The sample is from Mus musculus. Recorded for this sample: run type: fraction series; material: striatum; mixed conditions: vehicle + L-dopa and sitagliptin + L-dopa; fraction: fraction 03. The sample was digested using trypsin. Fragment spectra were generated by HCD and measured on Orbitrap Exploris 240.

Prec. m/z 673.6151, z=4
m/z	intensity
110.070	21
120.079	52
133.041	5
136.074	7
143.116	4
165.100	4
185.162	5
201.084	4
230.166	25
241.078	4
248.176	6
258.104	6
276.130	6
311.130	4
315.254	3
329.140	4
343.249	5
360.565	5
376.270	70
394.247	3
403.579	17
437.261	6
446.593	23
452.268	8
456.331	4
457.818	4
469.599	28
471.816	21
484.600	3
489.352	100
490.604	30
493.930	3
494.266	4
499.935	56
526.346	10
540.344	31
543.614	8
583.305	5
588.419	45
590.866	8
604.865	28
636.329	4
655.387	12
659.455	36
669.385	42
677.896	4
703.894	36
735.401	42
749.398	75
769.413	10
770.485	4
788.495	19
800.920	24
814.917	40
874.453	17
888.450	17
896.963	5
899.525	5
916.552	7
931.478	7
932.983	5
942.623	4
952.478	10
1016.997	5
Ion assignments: 110.07 is Imm-H; 120.08 is Imm-F; 133.04 is Imm-C(cam); 201.08 is internal-EA; 230.17 is cleaved tag; 258.10 is internal-QE; 276.13 is internal-FQ; 311.13 is internal-QEA-H2O; 315.25 is a1+; 329.14 is internal-QEA; 343.25 is b1+; 360.57 is b5+++; 376.27 is y1+; 403.58 is b6+++; 446.59 is b7+++; 456.33 is b2+; 471.82 is b4++; 489.35 is y2+; 499.94 is b8+++; 540.34 is b5++; 543.61 is b9+++; 588.42 is y3+; 604.87 is b6++; 659.46 is y4+; 669.39 is b7++; 749.40 is b8++; 770.49 is y5-H2O+; 788.50 is y5+; 814.92 is b9++; 888.45 is b10++; 899.53 is y6-NH3+; 916.55 is y6+; 942.62 is b4+; 952.48 is b11++; 1017.00 is b12++
Candidates:
1) [+229.1629]-IIK[+229.1629]EHEEC[+57.0215]MFQEAVIK[+229.1629] [99%]
Mods: a TMT 6/10/11-plex tag on the N-terminus, a TMT 6/10/11-plex tag on K3, carbamidomethylation on C8 and a TMT 6/10/11-plex tag on K16
Elemental formula: C112[13C]12H202N25[15N]3O33S2
Mass error: -16.0 ppm
Share of listed intensity explained: 72%
Backbone bonds with an ion: 14 of 15
Protein: Protein EFR3 homolog B (Efr3b, Q6ZQ18)
Neutral mass: 2690.431 Da